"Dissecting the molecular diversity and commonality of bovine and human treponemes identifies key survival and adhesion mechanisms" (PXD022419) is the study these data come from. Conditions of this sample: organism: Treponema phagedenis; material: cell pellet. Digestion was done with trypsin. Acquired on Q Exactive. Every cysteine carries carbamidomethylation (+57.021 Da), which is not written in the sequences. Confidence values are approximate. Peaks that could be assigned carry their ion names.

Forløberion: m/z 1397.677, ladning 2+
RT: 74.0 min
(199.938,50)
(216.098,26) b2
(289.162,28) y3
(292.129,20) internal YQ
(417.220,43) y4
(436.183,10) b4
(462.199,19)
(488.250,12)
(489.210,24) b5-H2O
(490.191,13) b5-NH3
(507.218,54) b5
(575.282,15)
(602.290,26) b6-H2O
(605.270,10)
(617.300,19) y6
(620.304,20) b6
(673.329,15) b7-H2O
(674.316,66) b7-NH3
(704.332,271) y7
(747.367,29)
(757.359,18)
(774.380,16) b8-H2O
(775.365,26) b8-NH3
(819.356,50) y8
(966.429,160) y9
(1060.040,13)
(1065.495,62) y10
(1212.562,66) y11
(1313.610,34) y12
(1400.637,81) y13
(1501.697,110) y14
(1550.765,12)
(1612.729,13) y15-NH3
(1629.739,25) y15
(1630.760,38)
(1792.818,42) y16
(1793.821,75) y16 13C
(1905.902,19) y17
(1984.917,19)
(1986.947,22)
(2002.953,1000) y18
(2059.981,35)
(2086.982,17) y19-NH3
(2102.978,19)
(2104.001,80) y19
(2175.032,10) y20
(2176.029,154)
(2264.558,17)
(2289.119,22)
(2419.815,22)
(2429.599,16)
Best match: NTYGALATPIYQTSTFVFDSAEQGGR - confident
PTMs: none | Elemental formula: C124H184N32O42 | Calculated monoisotopic mass: 2793.3246 Da | Share of listed intensity explained: 82% | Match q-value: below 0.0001 | Measured neutral mass: 2793.339 Da | Order taken from the database: N1-T2, Y3-G4, A21-E22, G24-R26